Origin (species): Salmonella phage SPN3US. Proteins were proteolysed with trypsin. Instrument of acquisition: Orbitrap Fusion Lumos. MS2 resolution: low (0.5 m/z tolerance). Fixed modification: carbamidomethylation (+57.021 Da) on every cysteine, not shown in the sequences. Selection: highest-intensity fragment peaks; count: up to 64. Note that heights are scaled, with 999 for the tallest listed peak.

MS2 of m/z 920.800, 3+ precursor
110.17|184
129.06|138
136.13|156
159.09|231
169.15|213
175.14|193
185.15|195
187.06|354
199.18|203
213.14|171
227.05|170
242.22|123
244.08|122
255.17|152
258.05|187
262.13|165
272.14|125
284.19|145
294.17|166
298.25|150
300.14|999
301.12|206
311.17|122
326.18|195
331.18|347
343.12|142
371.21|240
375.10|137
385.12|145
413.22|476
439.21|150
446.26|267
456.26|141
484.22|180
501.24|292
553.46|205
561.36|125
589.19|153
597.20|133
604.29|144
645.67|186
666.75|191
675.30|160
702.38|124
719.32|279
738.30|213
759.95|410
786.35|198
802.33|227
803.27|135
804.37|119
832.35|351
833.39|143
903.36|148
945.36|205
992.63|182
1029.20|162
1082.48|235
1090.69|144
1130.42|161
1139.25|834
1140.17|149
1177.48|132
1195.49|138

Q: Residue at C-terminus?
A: Residue: arginine (R).

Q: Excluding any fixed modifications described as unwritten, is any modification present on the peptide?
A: No modifications to list.

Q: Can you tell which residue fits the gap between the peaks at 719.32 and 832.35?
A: The two peaks differ by 113.03; this matches leucine or isoleucine (L/I), residue mass 113.08.

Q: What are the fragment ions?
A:
110.17 → immonium H
159.09 → immonium W
175.14 → y1
187.06 → b2
272.14 → a3
300.14 → b3
331.18 → y3
413.22 → b4
446.26 → y4
456.26 → a5
484.22 → b5
561.36 → y5
702.38 → b14-H2O²⁺ or y7-NH3
719.32 → y7
759.95 → y21³⁺
832.35 → y8
833.39 → y8 M+1
992.63 → y18²⁺
1082.48 → y10
1090.69 → y20²⁺
1139.25 → y21²⁺

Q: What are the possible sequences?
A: DALLAPPVWQEGGSWAHILGTDDVGR
Probability: 99%

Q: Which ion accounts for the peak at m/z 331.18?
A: At m/z 331.18: y3, corresponding to the last 3 residues (VGR), charge 1+.